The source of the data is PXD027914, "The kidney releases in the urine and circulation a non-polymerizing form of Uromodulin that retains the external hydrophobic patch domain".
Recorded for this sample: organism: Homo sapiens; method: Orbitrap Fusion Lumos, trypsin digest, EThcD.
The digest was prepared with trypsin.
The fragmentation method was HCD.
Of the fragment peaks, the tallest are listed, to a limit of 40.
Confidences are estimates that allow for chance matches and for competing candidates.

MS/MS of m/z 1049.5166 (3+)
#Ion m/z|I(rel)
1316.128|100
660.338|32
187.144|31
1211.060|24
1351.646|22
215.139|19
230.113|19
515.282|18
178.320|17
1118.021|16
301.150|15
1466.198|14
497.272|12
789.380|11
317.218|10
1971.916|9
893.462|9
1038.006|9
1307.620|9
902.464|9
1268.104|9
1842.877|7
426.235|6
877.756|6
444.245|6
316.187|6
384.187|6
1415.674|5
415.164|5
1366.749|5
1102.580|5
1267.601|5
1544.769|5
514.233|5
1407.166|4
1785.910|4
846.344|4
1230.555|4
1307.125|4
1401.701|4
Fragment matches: a2 at 187.144, b2 at 215.139, internal-TQ at 230.113, internal-TQA at 301.150, b3 at 316.187, y3 at 317.218, internal-PMDA at 415.164, b4-H2O at 426.235, b4 at 444.245, b5-H2O at 497.272, internal-PMDAV at 514.233, b5 at 515.282, y6 at 660.338, y7 at 789.380, y16 2+ at 893.462, y8 at 902.464, y19 2+ at 1038.006, y10 at 1102.580, y20 2+ at 1118.021, y21 2+ at 1211.060, y22 2+ at 1267.601, y22 2+ isotope at 1268.104, y23-H2O 2+ at 1307.125, y23-NH3 2+ at 1307.620, y23 2+ at 1316.128, y24 2+ at 1351.646, y13 at 1401.701, y25-NH3 2+ at 1407.166, y25 2+ at 1415.674, y26 2+ at 1466.198, y16 at 1785.910
Proposed peptide: TITQAPIWC[Carbamidomethyl]SSDLRDGNQSLIEPMDAVK isolated at M+1
ID confidence: good
Other possibilities: none
Formula: C134H217N37O46S2 | Theoretical neutral mass: 3144.5220 Da | Measured neutral mass: 3145.528 Da (M+1 peak) | Residues the ladder does not order: T1-I2, S10-D12, L13-D15, G16-Q18, S19-L20, P23-D25, A26-K28